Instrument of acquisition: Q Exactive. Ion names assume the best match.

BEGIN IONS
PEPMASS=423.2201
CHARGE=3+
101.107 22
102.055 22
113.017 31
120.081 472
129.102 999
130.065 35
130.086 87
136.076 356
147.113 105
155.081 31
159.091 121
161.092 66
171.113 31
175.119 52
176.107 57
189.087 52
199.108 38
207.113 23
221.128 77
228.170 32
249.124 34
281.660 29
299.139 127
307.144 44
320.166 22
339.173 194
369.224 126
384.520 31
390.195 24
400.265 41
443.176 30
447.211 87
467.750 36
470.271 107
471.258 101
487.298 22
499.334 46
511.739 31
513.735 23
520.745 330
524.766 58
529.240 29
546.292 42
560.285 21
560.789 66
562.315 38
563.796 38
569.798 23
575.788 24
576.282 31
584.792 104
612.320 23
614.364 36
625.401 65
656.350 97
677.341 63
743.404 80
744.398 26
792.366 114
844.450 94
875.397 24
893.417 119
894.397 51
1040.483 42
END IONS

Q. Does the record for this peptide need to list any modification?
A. Reportable modification: yes; carbamidomethylation on C9.

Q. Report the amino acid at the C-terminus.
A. It is lysine (K).

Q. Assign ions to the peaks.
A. y(1) +K at 147.11 | y(2) +C[+57.0215] at 307.14 | y(4) +RV at 562.32 | y(4)²⁺ at 281.66 | y(5) +D at 677.34 | y(5)²⁺ at 339.17 | y(6) +D at 792.37 | y(7) +T at 893.42 | y(7)²⁺ at 447.21 | y(8) +F at 1040.48 | y(8)²⁺ at 520.75 | y(9)²⁺ +K at 584.79 | y(9)³⁺ at 390.20 | b(2) +VK at 228.17 | y(1)-H2O at 129.10 | y(1)-NH3 at 130.09 | y(7)-H2O at 875.40 | y(8)-H2O²⁺ at 511.74 | y(9)-H2O²⁺ at 575.79 | y(9)-NH3²⁺ at 576.28 | immonium K at 101.11 | immonium F at 120.08

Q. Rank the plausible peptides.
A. VKFTDDRVC[+57.0215]K
Confidence: secure, 99%